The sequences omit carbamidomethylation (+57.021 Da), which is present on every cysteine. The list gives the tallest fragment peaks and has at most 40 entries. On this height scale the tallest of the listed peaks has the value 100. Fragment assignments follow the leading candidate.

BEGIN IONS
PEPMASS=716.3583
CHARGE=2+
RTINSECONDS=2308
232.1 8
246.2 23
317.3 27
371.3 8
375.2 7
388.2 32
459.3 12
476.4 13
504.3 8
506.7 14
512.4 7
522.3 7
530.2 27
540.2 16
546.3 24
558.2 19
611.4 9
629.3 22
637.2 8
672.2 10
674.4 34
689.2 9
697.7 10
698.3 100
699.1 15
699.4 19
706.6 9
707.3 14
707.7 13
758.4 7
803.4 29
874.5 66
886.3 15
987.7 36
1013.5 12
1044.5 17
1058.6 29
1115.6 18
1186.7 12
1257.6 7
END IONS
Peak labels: 317.3 (y3+ +AAR) | 388.2 (y4+ +A) | 459.3 (y5+ +A) | 546.3 (y6+ +S) | 674.4 (y7+ +Q) | 803.4 (y8+ +E) | 874.5 (y9+ +A) | 987.7 (y10+ +L) | 1058.6 (y11+ +A) | 1186.7 (y12+ +Q) | 558.2 (b6+) | 629.3 (b7+ +A) | 758.4 (b8+ +E) | 1044.5 (b11+ +QSA) | 1115.6 (b12+ +A) | 1257.6 (b14+ +AA) | 371.3 (y4-NH3+) | 540.2 (b6-H2O+) | 611.4 (b7-H2O+) | 246.2 (y2+ or b3+) | 530.2 (a6+ or y11++) | 707.3 (p-H2O++)
Possible sequences: {"ASSQALAEQSAAAAR": "near certain"}
Modifications: none; Formula: C57H98N20O23; Monoisotopic mass: 1430.7114 Da; Precursor mass error: -6.5 ppm; Matched intensity: 63%; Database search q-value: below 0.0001

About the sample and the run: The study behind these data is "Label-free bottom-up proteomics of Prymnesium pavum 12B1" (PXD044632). The origin of the sample is Prymnesium parvum. Sample details: strain: 12B1; material: lyophilized cell pellet; extract: tryptic peptides (urea/SDS lysate). Peptides were produced with trypsin as the protease. Fragment spectra were generated by CID and measured on Orbitrap Fusion. Fragment masses are of low resolution, good to about 0.5 m/z.